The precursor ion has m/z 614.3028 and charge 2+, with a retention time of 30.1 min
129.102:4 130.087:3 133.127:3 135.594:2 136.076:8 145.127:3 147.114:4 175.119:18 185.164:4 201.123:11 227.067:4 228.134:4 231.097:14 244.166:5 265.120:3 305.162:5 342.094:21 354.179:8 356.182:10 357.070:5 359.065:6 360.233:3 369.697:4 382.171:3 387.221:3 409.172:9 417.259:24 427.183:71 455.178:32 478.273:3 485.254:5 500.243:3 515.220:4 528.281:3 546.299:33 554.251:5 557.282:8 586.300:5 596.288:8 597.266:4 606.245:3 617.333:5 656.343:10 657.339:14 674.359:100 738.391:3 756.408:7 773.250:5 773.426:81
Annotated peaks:
| m/z | ion |
|---|---|
| 175.119 | y1 +R |
| 417.259 | y2 +K(+114.04) |
| 546.299 | y3 +E |
| 674.359 | y4 +Q |
| 773.426 | y5 +V |
| 387.221 | y5 2+ |
| 227.067 | b2 +(-17.03)-QD |
| 342.094 | b3 +D |
| 455.178 | b4 +I |
| 554.251 | b5 +V |
| 656.343 | y4-H2O |
| 657.339 | y4-NH3 |
| 756.408 | y5-NH3 |
| 427.183 | a4 |
| 228.134 | int VQ |
| 500.243 | int QEK(+114.04) |
Leading candidate: (-17.03)-QDDIVQEK(+114.04)R (0.99)
Modifications: cyclisation to pyroglutamate on the N-terminus and a diglycine remnant of ubiquitin on K8; Formula: C50H82N16O20; Explained intensity: 71%; Backbone bonds with an ion: 7 of 8; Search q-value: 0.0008

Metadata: Sample: Homo sapiens. Sample details: strain: HAP1; material: cells; dose: 5 µM; time: 4 hours; extract: diGly (ubiquitin remnant) peptide enrichment. The sample was digested using trypsin. Peptides were fragmented with HCD and the spectra were recorded on Q Exactive Plus.